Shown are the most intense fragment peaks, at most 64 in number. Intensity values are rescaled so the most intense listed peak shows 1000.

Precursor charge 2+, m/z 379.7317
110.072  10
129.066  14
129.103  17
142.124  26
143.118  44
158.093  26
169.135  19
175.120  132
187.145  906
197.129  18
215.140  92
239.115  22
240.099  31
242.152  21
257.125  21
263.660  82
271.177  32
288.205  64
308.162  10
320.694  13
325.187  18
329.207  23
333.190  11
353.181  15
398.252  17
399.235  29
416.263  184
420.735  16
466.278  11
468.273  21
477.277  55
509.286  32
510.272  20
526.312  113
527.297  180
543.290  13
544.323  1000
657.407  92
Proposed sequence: TLQQLR
Chance of being right: 99%
Modifications: none
Calculated mass: 757.4446 Da
Order not fixed by the main ion series: none
What each peak is: [(175.120, "y1 +R"), (288.205, "y2 +L"), (416.263, "y3 +Q"), (544.323, "y4 +Q"), (657.407, "y5 +L"), (329.207, "y5²⁺"), (215.140, "b2 +TL"), (158.093, "y1-NH3"), (271.177, "y2-NH3"), (398.252, "y3-H2O"), (399.235, "y3-NH3"), (526.312, "y4-H2O"), (527.297, "y4-NH3"), (320.694, "y5-NH3²⁺"), (197.129, "b2-H2O"), (325.187, "b3-H2O"), (187.145, "a2"), (242.152, "LQ internal"), (257.125, "QQ internal")]

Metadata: The biological material was derived from Homo sapiens. Acquired with HCD fragmentation.